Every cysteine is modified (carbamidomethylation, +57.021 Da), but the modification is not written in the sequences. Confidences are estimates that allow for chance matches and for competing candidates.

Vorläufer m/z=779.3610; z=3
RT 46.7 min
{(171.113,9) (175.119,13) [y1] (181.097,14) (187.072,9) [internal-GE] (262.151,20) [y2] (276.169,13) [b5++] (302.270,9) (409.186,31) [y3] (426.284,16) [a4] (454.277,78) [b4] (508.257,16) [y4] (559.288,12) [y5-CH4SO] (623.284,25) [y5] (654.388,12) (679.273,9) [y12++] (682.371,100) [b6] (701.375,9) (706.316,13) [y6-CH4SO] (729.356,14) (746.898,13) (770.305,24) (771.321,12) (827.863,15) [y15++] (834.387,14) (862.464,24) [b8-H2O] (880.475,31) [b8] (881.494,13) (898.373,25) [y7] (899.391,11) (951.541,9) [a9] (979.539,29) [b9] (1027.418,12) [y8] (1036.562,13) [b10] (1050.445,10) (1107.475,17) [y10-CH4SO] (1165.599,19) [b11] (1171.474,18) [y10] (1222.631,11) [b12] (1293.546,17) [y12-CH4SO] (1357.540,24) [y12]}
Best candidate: RTPVPMPTVGEGSEQM(ox)DVM(ox)SR
Probability: 0.99
Mods: oxidation on M16 and oxidation on M19; Mass error: +0.2 ppm; Matched intensity: 79%; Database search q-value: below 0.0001; Organism: Ectocarpus siliculosus; Precursor neutral mass: 2335.061 Da; Residues the ladder does not order: R1-V4, P7-T8, Q15-M16

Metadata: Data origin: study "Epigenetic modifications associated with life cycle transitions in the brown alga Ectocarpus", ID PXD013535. The sample was prepared from Ectocarpus siliculosus. Sample details: strain: Ec32; material: histones from isolated nuclei; extract: acid-extracted histones, SDS-PAGE gel band, protease digest. Protease for the digest: trypsin. The peptide ions were fragmented by HCD; the mass spectrometer was Q Exactive HF-X.